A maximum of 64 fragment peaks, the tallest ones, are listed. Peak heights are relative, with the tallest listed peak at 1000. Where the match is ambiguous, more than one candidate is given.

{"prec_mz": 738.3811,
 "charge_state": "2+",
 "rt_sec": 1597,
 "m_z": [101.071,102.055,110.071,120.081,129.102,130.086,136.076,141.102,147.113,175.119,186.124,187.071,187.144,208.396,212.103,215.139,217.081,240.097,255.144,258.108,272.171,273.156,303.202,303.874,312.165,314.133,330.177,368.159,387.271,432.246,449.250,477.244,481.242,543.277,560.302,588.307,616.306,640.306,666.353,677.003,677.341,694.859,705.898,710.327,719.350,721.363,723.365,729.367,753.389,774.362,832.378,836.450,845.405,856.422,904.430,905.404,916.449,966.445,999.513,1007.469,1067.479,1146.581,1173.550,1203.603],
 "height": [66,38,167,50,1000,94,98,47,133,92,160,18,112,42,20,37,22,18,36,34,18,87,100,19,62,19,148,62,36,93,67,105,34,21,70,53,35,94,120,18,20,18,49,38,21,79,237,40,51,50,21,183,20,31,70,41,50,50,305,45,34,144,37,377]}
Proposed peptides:
- SGKGFYIYQEGVK: 0.99
PTMs: none
Formula: C69H102N16O20
Calculated mass: 1474.7456 Da
Intensity explained: 77%
Backbone bonds with an ion: 11 of 12
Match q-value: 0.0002
Protein match: Trifunctional enzyme subunit alpha, mitochondrial (HADHA, P40939)
Taxon: Homo sapiens
Order not fixed by the main ion series: G11-V12
Interpreted peaks: {"imm(Q)": 101.071, "imm(E)": 102.055, "imm(F)": 120.081, "y1-H2O": 129.102, "y1-NH3": 130.086, "imm(Y)": 136.076, "y1": 147.113, "int. GK": 186.124, "int. EG": 187.071, "int. QE-H2O": 240.097, "b3-H2O": 255.144, "int. QE": 258.108, "b3": 273.156, "y3": 303.202, "b4-H2O": 312.165, "b4": 330.177, "int. GFY": 368.159, "y4": 432.246, "a5": 449.250, "b5": 477.244, "int. GFYI": 481.242, "y5-NH3": 543.277, "y5": 560.302, "b6": 640.306, "y11^2+": 666.353, "y12^2+": 694.859, "y6": 723.365, "precursor-H2O^2+": 729.367, "b7": 753.389, "y7": 836.450, "b8": 916.449, "y8": 999.513, "y9": 1146.581, "b10": 1173.550, "y10": 1203.603}

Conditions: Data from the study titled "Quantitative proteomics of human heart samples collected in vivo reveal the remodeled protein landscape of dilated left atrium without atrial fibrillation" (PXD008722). Sample from Homo sapiens. Tissue homogenized, TCA precipitated, reduced/alkylated, Lys-C/trypsin in-solution digest, C18 SepPak desalting, high-pH reversed-phase prefractionation into 12 fractions; nano-LC C18 1 h gradient, Q Exactive HF, positive ESI, data-dependent Top12 HCD. Sample details: material: right atrium biopsy; clinical group: mitral valve regurgitation; fraction: 7. Proteins were subjected to digestion with trypsin. Fragmentation method: HCD.